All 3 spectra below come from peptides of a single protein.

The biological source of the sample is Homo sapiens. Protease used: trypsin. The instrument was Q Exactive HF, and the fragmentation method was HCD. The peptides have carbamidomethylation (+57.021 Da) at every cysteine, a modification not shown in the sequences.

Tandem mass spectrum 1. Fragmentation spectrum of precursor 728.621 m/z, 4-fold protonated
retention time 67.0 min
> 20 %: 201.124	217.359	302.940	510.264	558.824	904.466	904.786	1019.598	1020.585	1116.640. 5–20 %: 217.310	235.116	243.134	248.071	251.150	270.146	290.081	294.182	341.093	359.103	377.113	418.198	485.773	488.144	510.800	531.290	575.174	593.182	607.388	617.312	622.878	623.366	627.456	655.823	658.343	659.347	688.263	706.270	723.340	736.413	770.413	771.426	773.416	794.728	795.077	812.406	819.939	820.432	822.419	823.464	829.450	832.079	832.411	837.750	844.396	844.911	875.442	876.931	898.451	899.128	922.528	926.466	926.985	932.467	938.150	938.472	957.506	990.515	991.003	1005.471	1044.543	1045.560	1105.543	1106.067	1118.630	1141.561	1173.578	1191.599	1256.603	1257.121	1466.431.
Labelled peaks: b2 (201.124); b3-H2O (270.146); y3 (418.198); y4 (531.290); y11^2 (655.823); y5 (659.347); y21^3 (794.728); y14^2 (812.406); y7 (829.450); b23^3 (832.079); b23^3 iso1 (832.411); y22^3 (837.750); y23^3 (875.442); y15^2 (876.931); y24^3 (904.466); y16^2 (926.466); b9 (932.467); y25^3 (938.150); y8 (957.506); y17^2 (990.515); y9 (1044.543); y19^2 (1105.543); y10 (1173.578); y21^2 (1191.599)
Peptide call: VTSLETATEKVEALEHESQGLQLENR, 0.99
Further peaks fit a co-eluting peptide: ESCESLSCLPPVSLLPHEK (3+, m/z 728.02): b3 (377.113); y4 (510.264); b6 (706.270); y7 (823.464); y10 (1116.640)

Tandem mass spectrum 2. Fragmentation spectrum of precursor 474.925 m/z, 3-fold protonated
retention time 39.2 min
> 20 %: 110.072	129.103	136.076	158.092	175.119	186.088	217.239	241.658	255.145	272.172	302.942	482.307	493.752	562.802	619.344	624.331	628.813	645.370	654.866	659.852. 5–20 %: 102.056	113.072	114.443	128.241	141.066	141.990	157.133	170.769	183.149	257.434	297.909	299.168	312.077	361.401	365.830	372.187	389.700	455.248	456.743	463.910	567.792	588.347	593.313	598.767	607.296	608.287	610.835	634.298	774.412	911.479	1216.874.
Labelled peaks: immonium E (102.056); immonium H (110.072); immonium Y (136.076); a2 (158.092); y1 (175.119); b2 (186.088); y4^2 (241.658); y2-NH3 (255.145); y2 (272.172); b3 (299.168); b7^2 (389.700); y4 (482.307); y9^2 (562.802); b10-NH3^2 (567.792); y10-NH3^2 (610.835); y10^2 (619.344); y5 (645.370); y11^2 (654.866); y6 (774.412); y7 (911.479)
Peptide call: NALGRHEYPLPR, 0.99

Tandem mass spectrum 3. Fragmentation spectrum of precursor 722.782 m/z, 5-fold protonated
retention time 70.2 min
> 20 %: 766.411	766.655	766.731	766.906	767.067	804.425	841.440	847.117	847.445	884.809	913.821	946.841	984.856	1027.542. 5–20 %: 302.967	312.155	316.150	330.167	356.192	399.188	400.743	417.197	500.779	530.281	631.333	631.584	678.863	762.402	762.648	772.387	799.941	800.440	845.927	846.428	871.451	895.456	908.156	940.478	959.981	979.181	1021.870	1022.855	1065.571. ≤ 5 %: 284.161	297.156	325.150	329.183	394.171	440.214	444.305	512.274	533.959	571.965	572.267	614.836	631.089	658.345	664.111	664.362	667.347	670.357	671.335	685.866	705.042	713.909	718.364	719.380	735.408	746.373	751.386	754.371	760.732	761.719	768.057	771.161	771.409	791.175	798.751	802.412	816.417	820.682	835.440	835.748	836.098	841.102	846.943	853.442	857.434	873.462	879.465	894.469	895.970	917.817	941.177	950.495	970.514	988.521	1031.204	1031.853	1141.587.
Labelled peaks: LDT-H2O internal (312.155); b3 (316.150); SLQ internal (329.183); LDT internal (330.167); LQN internal (356.192); b4-H2O (399.188); y6^2 (400.743); b4 (417.197); y3 (444.305); y8^2 (500.779); b5-H2O (512.274); b5 (530.281); y14^3 (571.965); y10^2 (614.836); b6 (658.345); y11-NH3^2 (670.357); y11^2 (678.863); p-NH3^5 (719.380); b7-H2O (754.371); y19^3 (766.731); y19^3 iso1 (767.067); b7 (772.387); y13^2 (799.941); y13^2 iso1 (800.440); y20^3 (804.425); y21^3 (847.117); y21^3 iso1 (847.445); b8-H2O (853.442); y14^2 (857.434); b8 (871.451); y22^3 (884.809); b24^3 (894.469); y23^3 (913.821); b9-H2O (940.478); y24^3 (946.841); y25^3 (984.856); y26^3 (1027.542)
Peptide call: SLDTLQNVSLQLEGLERDNKQLDAENLELRR, 0.99

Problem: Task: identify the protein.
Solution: Protein Daple (CCDC88C, Q9P219).